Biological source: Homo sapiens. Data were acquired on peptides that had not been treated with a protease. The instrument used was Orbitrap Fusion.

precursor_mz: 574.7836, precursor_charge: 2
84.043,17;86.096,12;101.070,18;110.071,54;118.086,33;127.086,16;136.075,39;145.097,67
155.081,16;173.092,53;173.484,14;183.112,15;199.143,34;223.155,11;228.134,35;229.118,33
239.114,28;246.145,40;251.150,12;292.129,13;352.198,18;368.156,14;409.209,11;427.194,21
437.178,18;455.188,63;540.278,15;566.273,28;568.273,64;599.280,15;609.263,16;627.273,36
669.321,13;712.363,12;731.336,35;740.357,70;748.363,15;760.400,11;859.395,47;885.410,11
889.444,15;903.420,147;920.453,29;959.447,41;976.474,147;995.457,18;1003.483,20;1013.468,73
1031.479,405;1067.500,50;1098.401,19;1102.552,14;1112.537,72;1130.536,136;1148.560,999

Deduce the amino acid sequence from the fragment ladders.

Charge 2+ and m/z 574.7836 put the neutral mass of the precursor at 1147.553 Da.

From the C-terminus, the y series, with water plus one proton (19.018) as its origin:
y1 118.086: +99.068 = V
y2 246.145: +128.059 = Q
y3 409.209: +163.064 = Y
y? 760.400: +351.191 = a stretch that the mass alone does not identify
y? 889.444: +129.044 = E
y? 976.474: +87.030 = S
The last y ion falls 172.09 short of MH+, which corresponds to a gap consistent with A + T

b series, read from the N-terminus, beginning at a proton (1.007):
b2 173.092: +172.085 = a gap consistent with A + T
b? 627.273: +454.181 = a stretch that the mass alone does not identify
b? 740.357: +113.084 = L/I
b? 903.420: +163.063 = Y
b? 1031.479: +128.059 = Q
MH+ minus water minus the last b ion: 99.07 = V

The complement of y 760.400 lies 238.11 from b 627.273: a gap consistent with H + T

That gives [gap 172.085]SE[gap 238.11]LYQV; these steps do not settle the rest. L = Leu or Ile.

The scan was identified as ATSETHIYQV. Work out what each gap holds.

172.085: AT, 172.085 by calculation
238.11: TH, 238.107 by calculation
Peptide mass: 1147.551 Da (calculated).

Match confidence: 99%
Ion assignments: y1 (118.086), y2 (246.145), y3 (409.209), y6 (760.400), y7 (889.444), y8 (976.474), b2 (173.092), b6 (627.273), b7 (740.357), b8 (903.420), b9 (1031.479), y2-H2O (228.134), y2-NH3 (229.118), y8-NH3 (959.447), b2-H2O (155.081), b6-H2O (609.263), b8-H2O (885.410), b9-H2O (1013.468), a2 (145.097), a6 (599.280), a7 (712.363), a9 (1003.483), parent-NH3++ (566.273), parent (1148.560), int. HI-CO (223.155), int. TH (239.114), int. HI (251.150), int. YQ (292.129), int. THI (352.198), int. ETH (368.156), int. SETH (455.188), immonium E-H2O (84.043), immonium L/I (86.096), immonium Q (101.070), immonium H (110.071), immonium Y (136.075)